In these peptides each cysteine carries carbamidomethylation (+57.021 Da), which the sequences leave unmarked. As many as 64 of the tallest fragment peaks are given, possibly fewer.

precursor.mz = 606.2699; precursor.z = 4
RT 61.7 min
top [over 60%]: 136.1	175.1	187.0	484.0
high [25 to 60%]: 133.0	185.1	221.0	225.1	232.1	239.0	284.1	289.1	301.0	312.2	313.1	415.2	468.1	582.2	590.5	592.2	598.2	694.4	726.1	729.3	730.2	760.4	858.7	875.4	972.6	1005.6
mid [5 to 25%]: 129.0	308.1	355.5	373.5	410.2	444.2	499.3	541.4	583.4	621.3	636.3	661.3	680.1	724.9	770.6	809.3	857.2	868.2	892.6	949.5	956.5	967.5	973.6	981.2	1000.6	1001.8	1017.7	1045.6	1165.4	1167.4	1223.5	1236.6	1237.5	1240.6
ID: DVNECKEVPDACFEFNGVHR (confidence 99%)
Modified residues: only the fixed ones | Elemental formula: C102H152N30O35S2 | Calculated monoisotopic mass: 2421.0478 Da | Error: +1.1 ppm | Intensity explained: 30% | Protein: Thrombospondin-1 (thbs1b, F1QL35) | Position in protein: 589-608 | Stretches of unproven order: D1-K6, P9-D10, F13-E14, G17-V18
Interpreted peaks: 175.1 y1, 312.2 y2, 468.1 y4, 582.2 y5, 729.3 y6, 1005.6 y8, 1165.4 y9, 1236.6 y10, 724.9 y12^2, 373.5 b6^2, 875.4 b7, 956.5 b8-H2O, 187.0 a2, 730.2 y6 iso1, 1237.5 y10 iso1

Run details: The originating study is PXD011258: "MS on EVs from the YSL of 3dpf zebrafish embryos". Origin (species): Danio rerio. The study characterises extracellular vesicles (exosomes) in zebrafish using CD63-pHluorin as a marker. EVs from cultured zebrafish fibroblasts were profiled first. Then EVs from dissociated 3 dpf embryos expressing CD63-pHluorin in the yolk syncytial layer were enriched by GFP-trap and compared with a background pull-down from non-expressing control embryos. Proteins were subjected to digestion with trypsin. Spectra were acquired by HCD fragmentation; the instrument was LTQ Orbitrap. The fragment scans are low resolution (about ±0.5 m/z).